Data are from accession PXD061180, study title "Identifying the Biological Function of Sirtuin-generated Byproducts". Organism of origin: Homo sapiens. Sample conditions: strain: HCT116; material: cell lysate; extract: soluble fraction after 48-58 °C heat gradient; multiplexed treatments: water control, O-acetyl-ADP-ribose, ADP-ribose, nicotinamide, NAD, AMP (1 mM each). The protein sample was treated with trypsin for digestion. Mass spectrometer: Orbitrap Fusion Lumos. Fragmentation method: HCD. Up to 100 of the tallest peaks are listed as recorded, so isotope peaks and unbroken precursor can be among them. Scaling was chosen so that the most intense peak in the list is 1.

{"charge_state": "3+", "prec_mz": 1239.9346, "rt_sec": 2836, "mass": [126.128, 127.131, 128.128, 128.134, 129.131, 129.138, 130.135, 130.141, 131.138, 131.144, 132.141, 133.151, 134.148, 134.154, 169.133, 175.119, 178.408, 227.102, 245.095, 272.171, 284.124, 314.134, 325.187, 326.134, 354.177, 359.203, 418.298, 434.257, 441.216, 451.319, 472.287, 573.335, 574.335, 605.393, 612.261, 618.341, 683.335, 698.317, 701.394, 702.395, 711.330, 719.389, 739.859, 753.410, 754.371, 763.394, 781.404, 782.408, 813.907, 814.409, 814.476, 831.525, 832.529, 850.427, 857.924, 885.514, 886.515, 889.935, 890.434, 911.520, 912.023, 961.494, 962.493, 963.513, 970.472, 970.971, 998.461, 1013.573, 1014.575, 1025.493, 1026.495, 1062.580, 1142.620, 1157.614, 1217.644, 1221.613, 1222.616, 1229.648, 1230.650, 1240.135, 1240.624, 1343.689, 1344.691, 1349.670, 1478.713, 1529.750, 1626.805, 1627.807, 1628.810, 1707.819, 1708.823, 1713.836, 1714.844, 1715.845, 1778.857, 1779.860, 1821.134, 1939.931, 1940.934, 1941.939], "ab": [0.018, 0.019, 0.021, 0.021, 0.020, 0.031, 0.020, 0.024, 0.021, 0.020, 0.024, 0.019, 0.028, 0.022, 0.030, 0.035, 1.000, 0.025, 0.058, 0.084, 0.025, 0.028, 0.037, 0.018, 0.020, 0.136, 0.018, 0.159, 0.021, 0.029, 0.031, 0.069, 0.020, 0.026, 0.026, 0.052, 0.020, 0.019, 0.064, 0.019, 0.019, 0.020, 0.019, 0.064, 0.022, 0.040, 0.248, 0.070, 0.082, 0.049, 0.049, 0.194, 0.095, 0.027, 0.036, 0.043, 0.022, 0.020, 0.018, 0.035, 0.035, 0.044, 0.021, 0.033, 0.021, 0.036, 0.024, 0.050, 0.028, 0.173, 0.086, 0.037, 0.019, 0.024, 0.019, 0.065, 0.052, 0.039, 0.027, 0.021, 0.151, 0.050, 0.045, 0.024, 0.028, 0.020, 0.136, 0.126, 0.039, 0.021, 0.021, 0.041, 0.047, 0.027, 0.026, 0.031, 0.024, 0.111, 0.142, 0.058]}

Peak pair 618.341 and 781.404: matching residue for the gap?
With a residue mass of 163.063, tyrosine (Y) matches the gap of 163.063.

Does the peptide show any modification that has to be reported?
Yes. The peptide carries the following: a TMTpro tag on the N-terminus and oxidation on M6.

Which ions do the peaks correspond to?
y1 175.119
y2 272.171
y3 359.203
y4 472.287
y5 573.335
y6 701.394
y7 814.476
y8 885.514
y9 1013.573
y10 1142.620
y11 1229.648
y12 1343.689
y14 1529.750
y15 1626.805
y15(2+) 813.907
y16 1713.836
y18 1939.931
y18(2+) 970.472
b1 434.257
b3 618.341
b4 781.404
b6 1025.493
b8 1221.613
b9 1349.670
b10 1478.713
b12 1707.819
b13 1778.857
b4-H2O 763.394
b6-CH4SO 961.494
b8-CH4SO 1157.614
a4 753.410
internal PE 227.102
internal PM(ox) 245.095
internal PGE 284.124
internal PES 314.134
internal PVQ 325.187
internal PM(ox)PV 441.216
internal PVQETQ 683.335
internal PM(ox)PVQE 698.317
reporter ion 126.128
reporter ion 127.131
reporter ion 128.128
reporter ion 128.134
reporter ion 129.131
reporter ion 129.138
reporter ion 130.135
reporter ion 130.141
reporter ion 131.138
reporter ion 131.144
reporter ion 132.141
reporter ion 133.151
reporter ion 134.148
reporter ion 134.154
y5 13C 574.335
y6 13C 702.395
b4 13C 782.408
y15(2+) 13C 814.409
y8 13C 886.515
b6-CH4SO 13C 962.493
y18(2+) 13C 970.971
y9 13C 1014.575
b6 13C 1026.495
b8 13C 1222.616
y11 13C 1230.650
y12 13C 1344.691
y15 13C 1627.807
y15 13C2 1628.810
b12 13C 1708.823
y16 13C 1714.844
y16 13C2 1715.845
b13 13C 1779.860
y18 13C 1940.934
y18 13C2 1941.939

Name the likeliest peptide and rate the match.
(tmtpro)-EPSYPM(ox)PVQETQAPESPGENSEQALQTLSPR
Confidence: 99%